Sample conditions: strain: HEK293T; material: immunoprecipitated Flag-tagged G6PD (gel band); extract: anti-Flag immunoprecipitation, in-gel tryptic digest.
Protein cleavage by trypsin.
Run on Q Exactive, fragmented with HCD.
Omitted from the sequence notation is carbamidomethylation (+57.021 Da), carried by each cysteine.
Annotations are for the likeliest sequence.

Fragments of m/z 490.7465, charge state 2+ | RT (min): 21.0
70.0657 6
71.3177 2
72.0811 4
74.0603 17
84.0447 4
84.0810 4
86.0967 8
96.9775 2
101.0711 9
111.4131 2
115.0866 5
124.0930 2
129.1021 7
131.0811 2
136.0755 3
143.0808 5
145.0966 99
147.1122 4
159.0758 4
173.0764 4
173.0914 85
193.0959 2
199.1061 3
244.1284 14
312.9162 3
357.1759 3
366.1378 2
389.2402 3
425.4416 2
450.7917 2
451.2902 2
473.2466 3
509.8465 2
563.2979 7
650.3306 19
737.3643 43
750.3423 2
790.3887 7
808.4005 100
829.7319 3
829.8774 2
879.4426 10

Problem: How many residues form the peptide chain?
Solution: It contains 10 residues.

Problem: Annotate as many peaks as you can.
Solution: y1 +K (147.1122) | y3 +LE (389.2402) | y5 +SS (563.2979) | y6 +S (650.3306) | y7 +S (737.3643) | y8 +A (808.4005) | y9 +A (879.4426) | b2 +TA (173.0914) | b3 +A (244.1284) | y1-H2O (129.1021) | y8-H2O (790.3887) | a1 (74.0603) | a2 (145.0966) | AA-CO internal (115.0866) | AS-CO internal (131.0811) | AA internal (143.0808) | AS internal (159.0758) | immonium E-H2O (84.0447) | immonium K-NH3 (84.0810) | immonium L/I (86.0967)

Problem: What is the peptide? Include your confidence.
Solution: TAASSSSLEK (confident, 99%)